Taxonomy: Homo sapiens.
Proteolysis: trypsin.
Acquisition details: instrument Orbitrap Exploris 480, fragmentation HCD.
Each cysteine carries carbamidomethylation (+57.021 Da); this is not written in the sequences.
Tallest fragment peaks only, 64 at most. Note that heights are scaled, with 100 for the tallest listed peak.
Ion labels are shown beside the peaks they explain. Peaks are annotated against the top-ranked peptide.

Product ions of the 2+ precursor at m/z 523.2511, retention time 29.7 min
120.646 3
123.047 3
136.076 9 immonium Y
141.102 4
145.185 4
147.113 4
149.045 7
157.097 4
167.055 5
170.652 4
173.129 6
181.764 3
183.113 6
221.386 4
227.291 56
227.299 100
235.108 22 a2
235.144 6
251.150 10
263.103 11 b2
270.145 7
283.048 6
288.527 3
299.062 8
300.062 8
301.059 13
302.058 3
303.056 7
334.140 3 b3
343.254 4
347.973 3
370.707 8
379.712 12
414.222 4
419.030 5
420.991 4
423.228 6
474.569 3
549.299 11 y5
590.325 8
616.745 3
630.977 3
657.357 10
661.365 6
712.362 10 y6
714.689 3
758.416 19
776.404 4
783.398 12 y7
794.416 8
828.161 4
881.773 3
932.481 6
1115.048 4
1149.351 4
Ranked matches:
1) DFAYSSTVR (tentative)